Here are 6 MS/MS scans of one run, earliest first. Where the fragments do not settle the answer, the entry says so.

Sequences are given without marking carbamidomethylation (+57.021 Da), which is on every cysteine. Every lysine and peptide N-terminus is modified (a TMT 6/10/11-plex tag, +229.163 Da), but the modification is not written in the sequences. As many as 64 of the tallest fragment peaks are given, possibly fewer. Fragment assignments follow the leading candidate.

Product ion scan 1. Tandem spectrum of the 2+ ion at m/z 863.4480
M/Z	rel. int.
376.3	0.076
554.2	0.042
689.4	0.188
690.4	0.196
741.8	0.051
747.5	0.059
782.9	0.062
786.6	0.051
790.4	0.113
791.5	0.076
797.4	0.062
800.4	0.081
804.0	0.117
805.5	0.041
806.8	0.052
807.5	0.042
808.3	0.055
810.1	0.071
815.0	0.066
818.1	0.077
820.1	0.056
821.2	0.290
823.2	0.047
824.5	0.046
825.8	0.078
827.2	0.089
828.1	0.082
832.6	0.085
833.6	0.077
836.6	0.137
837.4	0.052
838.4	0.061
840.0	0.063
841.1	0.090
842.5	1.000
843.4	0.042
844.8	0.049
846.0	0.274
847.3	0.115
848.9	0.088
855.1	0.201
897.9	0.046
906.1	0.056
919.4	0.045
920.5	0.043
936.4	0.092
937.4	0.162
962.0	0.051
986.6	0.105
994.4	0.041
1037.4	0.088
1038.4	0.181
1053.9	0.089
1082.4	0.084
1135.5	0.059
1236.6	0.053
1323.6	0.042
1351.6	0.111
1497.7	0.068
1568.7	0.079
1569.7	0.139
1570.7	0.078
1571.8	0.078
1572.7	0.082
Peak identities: 689.4 [y4], 790.4 [y5], 807.5 [b6], 936.4 [b7], 1037.4 [b8]
Best hit: SSSTSQETPSEK, probability 65%

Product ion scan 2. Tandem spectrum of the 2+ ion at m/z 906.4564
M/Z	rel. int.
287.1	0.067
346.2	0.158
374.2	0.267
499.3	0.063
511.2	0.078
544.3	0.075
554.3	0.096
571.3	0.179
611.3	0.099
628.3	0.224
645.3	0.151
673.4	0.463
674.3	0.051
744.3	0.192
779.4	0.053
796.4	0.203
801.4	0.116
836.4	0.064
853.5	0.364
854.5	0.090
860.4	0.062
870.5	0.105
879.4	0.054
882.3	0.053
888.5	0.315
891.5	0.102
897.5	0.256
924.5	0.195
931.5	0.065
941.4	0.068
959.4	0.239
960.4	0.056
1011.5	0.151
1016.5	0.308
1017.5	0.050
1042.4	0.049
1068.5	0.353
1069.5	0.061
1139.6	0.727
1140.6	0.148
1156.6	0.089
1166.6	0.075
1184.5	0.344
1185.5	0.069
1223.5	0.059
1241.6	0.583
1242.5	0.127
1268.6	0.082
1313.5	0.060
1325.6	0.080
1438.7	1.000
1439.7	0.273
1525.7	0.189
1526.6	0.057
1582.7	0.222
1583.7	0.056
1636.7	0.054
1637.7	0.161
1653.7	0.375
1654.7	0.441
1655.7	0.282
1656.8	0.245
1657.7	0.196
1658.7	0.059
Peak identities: 571.3 [y5], 628.3 [y6], 796.4 [y8], 853.5 [y9], 924.5 [y10], 1011.5 [y11], 1068.5 [y12], 1139.6 [y13], 1268.6 [y14], 1325.6 [y15], 1438.7 [y16], 1525.7 [y17], 287.1 [b1], 374.2 [b2], 544.3 [b4], 673.4 [b5], 744.3 [b6], 801.4 [b7], 888.5 [b8], 959.4 [b9], 1016.5 [b10], 1184.5 [b12], 1241.6 [b13], 1637.7 [b17], 554.3 [y5-NH3], 611.3 [y6-NH3], 779.4 [y8-NH3], 836.4 [y9-NH3], 941.4 [b9-H2O], 1166.6 [b12-H2O], 1223.5 [b13-H2O], 346.2 [a2], 645.3 [a5], 860.4 [a8], 931.5 [a9], 1156.6 [a12], 897.5 [precursor-H2O 2+], 674.3 [b5 13C], 854.5 [y9 13C], 960.4 [b9 13C], 1017.5 [b10 13C], 1069.5 [y12 13C], 1140.6 [y13 13C], 1185.5 [b12 13C], 1242.5 [b13 13C], 1439.7 [y16 13C], 1526.6 [y17 13C]
Best hit: GSP[Oxidation]GEAGSAGPAGP[Oxidation]P[Oxidation]GLR, probability 75%

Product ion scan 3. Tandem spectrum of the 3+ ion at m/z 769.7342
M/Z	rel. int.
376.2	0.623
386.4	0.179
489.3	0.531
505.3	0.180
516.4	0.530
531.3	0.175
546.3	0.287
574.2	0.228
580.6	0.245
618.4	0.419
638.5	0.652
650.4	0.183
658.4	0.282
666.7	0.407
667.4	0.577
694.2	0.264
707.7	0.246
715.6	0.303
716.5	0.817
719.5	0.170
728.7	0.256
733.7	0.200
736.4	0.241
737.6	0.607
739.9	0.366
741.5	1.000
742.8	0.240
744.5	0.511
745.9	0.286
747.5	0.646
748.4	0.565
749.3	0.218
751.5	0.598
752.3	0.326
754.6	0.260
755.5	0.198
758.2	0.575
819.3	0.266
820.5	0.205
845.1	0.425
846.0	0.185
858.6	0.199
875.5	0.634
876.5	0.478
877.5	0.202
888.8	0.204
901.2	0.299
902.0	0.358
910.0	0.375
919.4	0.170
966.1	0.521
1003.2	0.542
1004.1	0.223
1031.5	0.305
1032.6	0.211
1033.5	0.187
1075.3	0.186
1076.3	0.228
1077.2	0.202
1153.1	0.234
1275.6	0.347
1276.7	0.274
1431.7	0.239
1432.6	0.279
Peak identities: 376.2 [y1], 489.3 [y2], 618.4 [y3], 747.5 [y4], 875.5 [y5], 1031.5 [y7], 516.4 [y7 2+], 580.6 [y8 2+], 694.2 [y10 2+], 919.4 [b7], 1275.6 [b10], 638.5 [b10 2+], 666.7 [b11 2+], 1431.7 [b12], 716.5 [b12 2+], 845.1 [b14 2+], 966.1 [b16 2+], 546.3 [a4], 574.2 [b9 2+ or b4], 1032.6 [y7 13C], 1276.7 [b10 13C]
Best hit: GSLSSEENNQGVQEELK with an M+1 precursor, probability 98%
PTMs: only the fixed ones
Explained intensity: 39%
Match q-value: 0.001

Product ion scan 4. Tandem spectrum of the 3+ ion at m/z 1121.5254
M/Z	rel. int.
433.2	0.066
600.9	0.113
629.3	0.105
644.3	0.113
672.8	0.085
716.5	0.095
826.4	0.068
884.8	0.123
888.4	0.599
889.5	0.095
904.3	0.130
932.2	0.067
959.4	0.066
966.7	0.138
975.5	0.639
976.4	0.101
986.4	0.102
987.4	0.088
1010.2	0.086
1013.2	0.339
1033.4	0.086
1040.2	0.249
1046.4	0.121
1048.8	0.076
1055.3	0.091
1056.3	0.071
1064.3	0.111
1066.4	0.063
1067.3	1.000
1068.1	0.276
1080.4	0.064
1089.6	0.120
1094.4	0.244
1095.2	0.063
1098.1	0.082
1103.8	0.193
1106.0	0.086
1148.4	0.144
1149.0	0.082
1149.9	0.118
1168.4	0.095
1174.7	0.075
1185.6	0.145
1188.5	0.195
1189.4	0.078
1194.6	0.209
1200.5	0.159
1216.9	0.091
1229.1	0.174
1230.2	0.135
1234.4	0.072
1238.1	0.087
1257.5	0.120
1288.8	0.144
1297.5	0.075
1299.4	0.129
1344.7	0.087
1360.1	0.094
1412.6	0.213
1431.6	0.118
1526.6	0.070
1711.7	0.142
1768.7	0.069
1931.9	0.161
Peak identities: 433.2 [y2], 888.4 [y6], 975.5 [y7], 1046.4 [y8], 1200.5 [y10], 600.9 [y10 2+], 1257.5 [y11], 629.3 [y11 2+], 1344.7 [y12], 672.8 [y12 2+], 1431.6 [y13], 716.5 [y13 2+], 826.4 [y15 2+], 1033.4 [y20 2+], 1098.1 [y21 2+], 1148.4 [y22 2+], 1360.1 [y25 2+], 644.3 [b4], 904.3 [b6], 1067.3 [b7], 1168.4 [b8], 1297.5 [b9], 1412.6 [b10], 1526.6 [b12], 1711.7 [b14], 1768.7 [b15], 884.8 [b15 2+], 1931.9 [b16], 966.7 [b16 2+], 1010.2 [b17 2+], 1194.6 [b22 2+], 1238.1 [b23 2+], 1149.9 [b21-H2O 2+], 1185.6 [b22-H2O 2+], 1229.1 [b23-H2O 2+], 889.5 [y6 13C], 976.4 [y7 13C], 1068.1 [b7 13C]
Best hit: LGEDPYYTEN[Deamidated]GGGQGYSSGPGASPETQGK, probability 90%
PTMs: deamidation on N10
Explained intensity: 67%
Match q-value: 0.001

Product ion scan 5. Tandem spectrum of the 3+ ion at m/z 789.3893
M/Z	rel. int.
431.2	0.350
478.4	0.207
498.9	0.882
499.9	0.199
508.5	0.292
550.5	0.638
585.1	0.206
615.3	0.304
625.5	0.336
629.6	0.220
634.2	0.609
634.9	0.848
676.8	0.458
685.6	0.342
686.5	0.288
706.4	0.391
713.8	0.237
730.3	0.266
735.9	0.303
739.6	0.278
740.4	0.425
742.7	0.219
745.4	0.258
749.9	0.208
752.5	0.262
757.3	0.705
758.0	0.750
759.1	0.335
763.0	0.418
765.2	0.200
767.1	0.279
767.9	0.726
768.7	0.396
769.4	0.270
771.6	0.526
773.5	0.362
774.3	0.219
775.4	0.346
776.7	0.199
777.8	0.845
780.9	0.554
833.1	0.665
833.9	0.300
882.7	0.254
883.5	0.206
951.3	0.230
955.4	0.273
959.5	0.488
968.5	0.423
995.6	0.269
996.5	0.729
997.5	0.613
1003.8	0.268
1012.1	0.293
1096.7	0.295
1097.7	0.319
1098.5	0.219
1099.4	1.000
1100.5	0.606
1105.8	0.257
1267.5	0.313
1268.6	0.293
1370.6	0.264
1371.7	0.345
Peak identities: 431.2 [y4], 883.5 [y9], 996.5 [y10], 498.9 [y10 2+], 1097.7 [y11], 1267.5 [y13], 634.2 [y13 2+], 706.4 [y15 2+], 615.3 [b5], 730.3 [b6], 955.4 [b9], 478.4 [b9 2+], 1099.4 [b11], 1370.6 [b14], 742.7 [b15 2+], 968.5 [b20 2+], 1003.8 [b21 2+], 1096.7 [b23 2+], 769.4 [b7-H2O], 676.8 [b14-H2O 2+], 959.5 [b20-H2O 2+], 1098.5 [y11 13C], 1100.5 [b11 13C], 1268.6 [y13 13C]
Best hit: GSP[Oxidation]GADGPAGSP[Oxidation]GTP[Oxidation]GPQGIAGQR, probability 30%; or GSP[Oxidation]GADGPAGSP[Oxidation]GTPGP[Oxidation]QGIAGQR, probability 10%
Too few site-determining ions to place the modification firmly.

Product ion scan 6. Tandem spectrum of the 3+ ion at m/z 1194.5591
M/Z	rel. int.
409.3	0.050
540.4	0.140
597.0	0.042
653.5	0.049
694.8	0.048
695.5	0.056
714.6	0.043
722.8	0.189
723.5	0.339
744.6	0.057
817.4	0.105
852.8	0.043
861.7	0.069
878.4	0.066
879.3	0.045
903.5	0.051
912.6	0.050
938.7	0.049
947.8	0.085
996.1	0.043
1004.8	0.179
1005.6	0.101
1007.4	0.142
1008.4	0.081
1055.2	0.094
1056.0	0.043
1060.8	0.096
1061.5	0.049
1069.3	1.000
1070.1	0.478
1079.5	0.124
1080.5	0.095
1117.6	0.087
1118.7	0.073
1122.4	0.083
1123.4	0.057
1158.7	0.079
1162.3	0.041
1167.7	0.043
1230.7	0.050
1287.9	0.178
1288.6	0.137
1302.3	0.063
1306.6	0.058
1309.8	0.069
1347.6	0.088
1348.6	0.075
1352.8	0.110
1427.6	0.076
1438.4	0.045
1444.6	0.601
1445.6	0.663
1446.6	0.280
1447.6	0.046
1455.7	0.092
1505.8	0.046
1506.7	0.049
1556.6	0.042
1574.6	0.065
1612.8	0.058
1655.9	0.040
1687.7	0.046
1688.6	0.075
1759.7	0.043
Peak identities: 878.4 [y8], 1007.4 [y9], 1122.4 [y10], 1347.6 [y12], 1444.6 [y13], 722.8 [y13 2+], 1687.7 [y15], 817.4 [b5], 409.3 [b5 2+], 1079.5 [b7], 540.4 [b7 2+], 597.0 [b8 2+], 653.5 [b9 2+], 1505.8 [b11], 947.8 [b15 2+], 1004.8 [b16 2+], 1069.3 [b17 2+], 1117.6 [b18 2+], 1287.9 [b21 2+], 1427.6 [y13-NH3], 1556.6 [y14-NH3], 1288.6 [b9-NH3], 879.3 [y8 13C], 1008.4 [y9 13C], 1080.5 [b7 13C], 1123.4 [y10 13C], 1348.6 [y12 13C], 1445.6 [y13 13C], 1506.7 [b11 13C]
Best hit: RDNSDFDLLTVSETANEPPQDEGNSFNSPR with an M+1 precursor, probability 30%; or RDNSDFDLLTVSETAN[Deamidated]EPPQDEGNSFNSPR, probability 30%; or RDNSDFDLLTVSETANEPPQ[Deamidated]DEGNSFNSPR, probability 15%

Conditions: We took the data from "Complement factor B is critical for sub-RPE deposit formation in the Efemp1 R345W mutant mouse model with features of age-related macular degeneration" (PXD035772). Organism(s): Mus musculus. Digestion: trypsin. Setup: Orbitrap Fusion Lumos, CID. MS2 resolution: low (0.5 m/z tolerance).